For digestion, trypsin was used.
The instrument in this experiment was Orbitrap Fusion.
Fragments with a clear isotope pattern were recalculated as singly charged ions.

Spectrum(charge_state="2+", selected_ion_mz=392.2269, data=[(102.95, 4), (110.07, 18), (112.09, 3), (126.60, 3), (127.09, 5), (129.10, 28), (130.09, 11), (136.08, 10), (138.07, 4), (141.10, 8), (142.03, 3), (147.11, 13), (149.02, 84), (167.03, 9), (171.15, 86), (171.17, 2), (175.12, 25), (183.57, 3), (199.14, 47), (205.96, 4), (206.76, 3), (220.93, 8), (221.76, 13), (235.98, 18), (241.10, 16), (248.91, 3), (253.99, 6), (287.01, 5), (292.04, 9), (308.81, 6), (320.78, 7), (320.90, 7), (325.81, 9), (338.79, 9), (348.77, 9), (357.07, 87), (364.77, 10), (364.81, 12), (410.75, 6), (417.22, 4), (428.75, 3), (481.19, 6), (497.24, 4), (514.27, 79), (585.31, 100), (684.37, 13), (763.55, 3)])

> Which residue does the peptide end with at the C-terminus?
Arginine, R.

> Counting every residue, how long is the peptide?
7 residues.

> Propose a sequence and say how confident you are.
VVAPQNR
Probability correct: 99%
Alternative assignments: -

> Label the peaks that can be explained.
175.12 = y1, 417.22 = y3, 514.27 = y4, 585.31 = y5, 684.37 = y6, 199.14 = b2, 497.24 = y4-NH3, 171.15 = a2, 112.09 = imm. R-NH3

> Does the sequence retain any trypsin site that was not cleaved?
None were missed.

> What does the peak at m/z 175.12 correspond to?
m/z 175.12 is identified as y1, representing the last residue (R), charge 1+.

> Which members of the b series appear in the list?
b2.